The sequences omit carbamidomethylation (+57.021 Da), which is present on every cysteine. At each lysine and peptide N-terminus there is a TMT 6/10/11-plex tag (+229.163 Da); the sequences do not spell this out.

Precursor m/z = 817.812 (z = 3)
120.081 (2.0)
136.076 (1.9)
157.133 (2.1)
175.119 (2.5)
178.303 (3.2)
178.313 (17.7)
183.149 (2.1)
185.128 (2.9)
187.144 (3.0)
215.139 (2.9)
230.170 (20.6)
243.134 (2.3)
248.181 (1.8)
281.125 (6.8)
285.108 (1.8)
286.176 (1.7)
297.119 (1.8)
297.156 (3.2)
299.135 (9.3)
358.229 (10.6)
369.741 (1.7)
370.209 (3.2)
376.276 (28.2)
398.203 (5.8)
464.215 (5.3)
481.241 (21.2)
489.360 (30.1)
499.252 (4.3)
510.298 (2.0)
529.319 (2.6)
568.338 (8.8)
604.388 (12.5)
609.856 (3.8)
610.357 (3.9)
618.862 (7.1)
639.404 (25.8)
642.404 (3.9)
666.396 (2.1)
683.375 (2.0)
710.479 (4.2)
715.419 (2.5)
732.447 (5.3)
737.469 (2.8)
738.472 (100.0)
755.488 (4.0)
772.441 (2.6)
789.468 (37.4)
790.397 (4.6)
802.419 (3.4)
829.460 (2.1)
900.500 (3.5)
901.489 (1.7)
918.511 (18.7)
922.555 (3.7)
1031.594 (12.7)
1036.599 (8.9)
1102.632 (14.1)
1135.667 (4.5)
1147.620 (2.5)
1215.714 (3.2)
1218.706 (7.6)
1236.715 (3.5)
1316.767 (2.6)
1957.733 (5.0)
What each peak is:
IA-CO internal	157.133
IA internal	185.128
TI-CO internal	187.144
TI internal	215.139
intact tag	230.170
LE internal	243.134
PSN-H2O internal	281.125
TIA internal	286.176
PSN internal	299.135
b1	358.229
y1	376.276
VPSN internal	398.203
y2	489.360
PSNVT internal	499.252
y3	604.388
b4	639.404
a5	710.479
y4-NH3	715.419
y4	732.447
b5	738.472
y5-NH3	772.441
y5	789.468
y6-H2O	900.500
y6-NH3	901.489
y6	918.511
b7	922.555
y7	1031.594
b8	1036.599
y8	1102.632
b9	1135.667
y9	1215.714
b10-H2O	1218.706
b10	1236.715
y10	1316.767
Putative peptide: QPIAVPSNVTIALEGQDLK, probability 99%
PTMs: only the fixed ones; Intensity explained: 76%; Order not fixed by the main ion series: P2-A4, P6-S7

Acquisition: The sample derives from Arabidopsis thaliana. Sample details: strain: Col-4; material: seedlings; genotype: wild type; medium: half-strength Murashige and Skoog, 1% sucrose, agar; fraction: 5. Cleaved with trypsin. Precursors were fragmented using HCD; instrument: Orbitrap Fusion Lumos.